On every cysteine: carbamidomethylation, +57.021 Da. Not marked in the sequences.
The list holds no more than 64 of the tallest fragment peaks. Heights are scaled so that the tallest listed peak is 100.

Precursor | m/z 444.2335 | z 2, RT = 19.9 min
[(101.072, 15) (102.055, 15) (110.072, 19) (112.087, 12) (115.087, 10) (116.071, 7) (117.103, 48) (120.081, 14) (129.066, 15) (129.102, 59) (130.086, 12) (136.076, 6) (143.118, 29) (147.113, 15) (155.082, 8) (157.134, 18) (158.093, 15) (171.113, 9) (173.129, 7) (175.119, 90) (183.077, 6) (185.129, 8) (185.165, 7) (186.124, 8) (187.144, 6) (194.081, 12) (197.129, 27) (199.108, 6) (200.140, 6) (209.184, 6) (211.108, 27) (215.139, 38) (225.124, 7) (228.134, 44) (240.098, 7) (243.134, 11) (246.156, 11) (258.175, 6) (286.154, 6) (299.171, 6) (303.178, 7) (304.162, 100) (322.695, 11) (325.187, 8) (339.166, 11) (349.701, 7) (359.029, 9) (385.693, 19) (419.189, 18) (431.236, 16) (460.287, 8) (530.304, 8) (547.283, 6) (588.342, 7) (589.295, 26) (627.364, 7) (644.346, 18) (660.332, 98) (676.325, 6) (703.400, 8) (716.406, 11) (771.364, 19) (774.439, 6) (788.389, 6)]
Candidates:
* VQAGIDER, probability 99%
Chemical formula: C36H62N12O14
Error: +1.8 ppm
Bonds covered: 6 of 7
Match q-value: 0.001
Observed mass: 886.452 Da
Fragment assignments: {"101.072": "immonium Q", "102.055": "immonium E", "112.087": "immonium R-NH3", "129.066": "internal-AG", "143.118": "internal-GI-CO", "158.093": "y1-NH3", "171.113": "internal-GI", "175.119": "y1", "200.140": "a2", "211.108": "b2-NH3", "228.134": "b2", "286.154": "y2-H2O", "299.171": "b3", "304.162": "y2", "339.166": "b4-NH3", "385.693": "y7-H2O(2+)", "419.189": "y3", "589.295": "y5", "660.332": "y6", "771.364": "y7-NH3", "788.389": "y7"}

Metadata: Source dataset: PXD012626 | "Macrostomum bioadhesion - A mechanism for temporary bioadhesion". The analysed material came from Macrostomum lignano. Proteins were digested with trypsin. Acquired on Q Exactive with HCD.